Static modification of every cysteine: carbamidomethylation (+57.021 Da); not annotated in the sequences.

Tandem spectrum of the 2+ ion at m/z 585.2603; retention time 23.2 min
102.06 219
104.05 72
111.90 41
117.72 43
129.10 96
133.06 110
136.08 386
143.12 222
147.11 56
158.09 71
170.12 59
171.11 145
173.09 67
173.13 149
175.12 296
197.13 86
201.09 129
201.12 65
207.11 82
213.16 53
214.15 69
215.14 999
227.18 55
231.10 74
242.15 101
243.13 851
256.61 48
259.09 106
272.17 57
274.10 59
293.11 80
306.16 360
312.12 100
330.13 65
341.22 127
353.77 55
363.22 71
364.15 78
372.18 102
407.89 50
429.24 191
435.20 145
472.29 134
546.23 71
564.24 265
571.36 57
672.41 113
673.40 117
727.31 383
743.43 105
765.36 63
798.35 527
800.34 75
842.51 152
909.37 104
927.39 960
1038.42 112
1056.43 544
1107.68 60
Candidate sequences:
  IEEAYEEMR 99%
PTMs: none; Elemental formula: C49H76N12O19S; Precursor mass error: -0.8 ppm; Share of listed intensity explained: 71%; Backbone bonds with an ion: 8 of 8; Stretches of unproven order: none
Annotation: 175.12 = y1; 306.16 = y2; 435.20 = y3; 564.24 = y4; 727.31 = y5; 798.35 = y6; 927.39 = y7; 1056.43 = y8; 243.13 = b2; 372.18 = b3; 158.09 = y1-NH3; 546.23 = y4-H2O; 909.37 = y7-H2O; 1038.42 = y8-H2O; 215.14 = a2; 173.09 = EA-CO internal; 201.09 = EA internal; 231.10 = EE-CO internal; 259.09 = EE internal; 293.11 = YE internal; 312.12 = EEA-H2O internal; 330.13 = EEA internal; 364.15 = EAY internal; 102.06 = E immonium; 104.05 = M immonium; 136.08 = Y immonium

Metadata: Protease for the digest: trypsin. MS instrument: Q Exactive HF | fragmentation: HCD.